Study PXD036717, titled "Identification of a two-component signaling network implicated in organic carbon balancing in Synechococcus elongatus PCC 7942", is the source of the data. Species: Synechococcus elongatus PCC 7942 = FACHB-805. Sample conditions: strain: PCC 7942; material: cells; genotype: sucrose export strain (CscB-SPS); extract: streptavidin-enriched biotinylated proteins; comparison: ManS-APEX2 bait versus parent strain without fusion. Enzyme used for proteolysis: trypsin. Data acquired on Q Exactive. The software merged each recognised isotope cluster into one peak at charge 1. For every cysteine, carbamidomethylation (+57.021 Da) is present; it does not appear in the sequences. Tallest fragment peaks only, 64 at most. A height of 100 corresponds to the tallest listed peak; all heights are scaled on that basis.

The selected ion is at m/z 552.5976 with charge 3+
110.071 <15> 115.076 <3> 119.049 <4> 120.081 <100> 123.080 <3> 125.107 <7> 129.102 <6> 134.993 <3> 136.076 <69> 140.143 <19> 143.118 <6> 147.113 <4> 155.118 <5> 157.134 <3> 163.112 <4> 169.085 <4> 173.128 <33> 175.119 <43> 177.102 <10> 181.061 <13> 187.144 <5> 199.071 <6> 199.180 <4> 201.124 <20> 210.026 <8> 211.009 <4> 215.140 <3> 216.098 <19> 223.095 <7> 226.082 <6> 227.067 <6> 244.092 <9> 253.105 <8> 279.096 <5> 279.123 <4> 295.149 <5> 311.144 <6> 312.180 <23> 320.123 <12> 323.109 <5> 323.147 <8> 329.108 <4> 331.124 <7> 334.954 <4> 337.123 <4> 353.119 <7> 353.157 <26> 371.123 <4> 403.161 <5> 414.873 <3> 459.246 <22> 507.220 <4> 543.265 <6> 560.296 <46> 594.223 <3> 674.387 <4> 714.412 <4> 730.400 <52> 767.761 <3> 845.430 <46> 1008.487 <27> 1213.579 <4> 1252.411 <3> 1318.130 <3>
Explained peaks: [(175.119, "y(1)+ +R"), (312.180, "y(2)+ +H"), (459.246, "y(3)+ +F"), (560.296, "y(4)+ +T"), (730.400, "y(6)+ +GL"), (845.430, "y(7)+ +D"), (1008.487, "y(8)+ +Y"), (201.124, "b(2)+ +LS"), (295.149, "y(2)-NH3+"), (543.265, "y(4)-NH3+"), (173.128, "a(2)+"), (187.144, "internal LT-CO"), (215.140, "internal LT"), (216.098, "internal SQ"), (244.092, "internal QD"), (279.096, "internal YD"), (320.123, "internal DGF"), (331.124, "internal SQD"), (110.071, "imm H"), (120.081, "imm F"), (136.076, "imm Y")]
Possible peptides:
- LSQDGFYDGLTFHR (firm, 99%)
Theoretical neutral mass: 1654.7740 Da | From protein: Peptidyl-prolyl cis-trans isomerase (rot, P29820) | Position in protein: 32-45 | Neutral mass: 1654.771 Da | Stretches of unproven order: L1-S2, Q3-F6, G9-L10